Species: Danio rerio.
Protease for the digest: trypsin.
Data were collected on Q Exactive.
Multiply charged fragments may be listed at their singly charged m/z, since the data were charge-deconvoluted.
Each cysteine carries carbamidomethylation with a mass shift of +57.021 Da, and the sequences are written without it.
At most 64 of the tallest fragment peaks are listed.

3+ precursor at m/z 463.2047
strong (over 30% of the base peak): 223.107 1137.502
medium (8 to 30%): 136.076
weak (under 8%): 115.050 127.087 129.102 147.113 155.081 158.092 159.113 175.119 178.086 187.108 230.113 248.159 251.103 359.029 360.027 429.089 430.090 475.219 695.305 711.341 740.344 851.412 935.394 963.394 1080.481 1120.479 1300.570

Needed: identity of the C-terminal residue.
That is arginine (R).

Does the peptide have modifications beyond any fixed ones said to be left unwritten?
No modifications to list.

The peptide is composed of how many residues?
Length: 14 residues.

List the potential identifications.
SYGGGDRGYGGGER, 0.99

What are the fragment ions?
int. GG 115.05, immonium Y 136.08, y1-NH3 158.09, y1 175.12, a2 223.11, b2 251.10, y7 695.31, y8 851.41, y11 1080.48, y12-NH3 1120.48, y12 1137.50, y13 1300.57

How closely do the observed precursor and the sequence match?
The error is +0.7 ppm, given a calculated m/z of 463.2044.

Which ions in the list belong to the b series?
b2.